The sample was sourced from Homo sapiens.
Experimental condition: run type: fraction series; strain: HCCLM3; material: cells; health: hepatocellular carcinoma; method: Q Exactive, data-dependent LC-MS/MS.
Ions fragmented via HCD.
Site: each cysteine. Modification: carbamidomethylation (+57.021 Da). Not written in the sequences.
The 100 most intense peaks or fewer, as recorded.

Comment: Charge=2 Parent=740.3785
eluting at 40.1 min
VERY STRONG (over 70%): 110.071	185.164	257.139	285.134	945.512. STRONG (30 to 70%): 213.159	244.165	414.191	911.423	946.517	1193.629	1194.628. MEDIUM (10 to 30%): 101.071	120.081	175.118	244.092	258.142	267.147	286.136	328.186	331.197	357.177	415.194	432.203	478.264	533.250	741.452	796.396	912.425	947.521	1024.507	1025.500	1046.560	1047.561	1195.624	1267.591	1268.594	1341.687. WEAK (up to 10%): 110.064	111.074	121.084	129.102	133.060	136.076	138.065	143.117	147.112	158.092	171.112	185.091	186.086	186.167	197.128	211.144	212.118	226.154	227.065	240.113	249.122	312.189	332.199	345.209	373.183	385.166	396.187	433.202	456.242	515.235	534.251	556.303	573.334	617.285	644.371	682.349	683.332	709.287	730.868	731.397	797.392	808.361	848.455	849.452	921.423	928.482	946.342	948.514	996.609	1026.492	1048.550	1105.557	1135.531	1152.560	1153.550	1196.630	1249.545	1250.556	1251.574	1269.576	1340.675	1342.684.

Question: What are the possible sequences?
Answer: VIDQIDNGFFSPK (confidence 99%)

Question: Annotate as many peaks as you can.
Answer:
  185.164 a2
  911.423 y8
  213.159 b2
  244.165 y2
  331.197 y3
  1267.591 y11
  120.081 immonium F
  1024.507 y9
  1268.594 y11 M+1
  912.425 y8 M+1
  357.177 int. IDQ
  796.396 y7
  328.186 b3
  478.264 y4
  101.071 immonium Q
  1152.560 y10
  797.392 y7 M+1
  129.102 y1-H2O
  147.112 y1
  682.349 y6
  456.242 b4
  226.154 y2-H2O
  186.167 a2 M+1
  1250.556 y11-NH3
  1135.531 y10-NH3
  121.084 immonium F M+1
  332.199 y3 M+1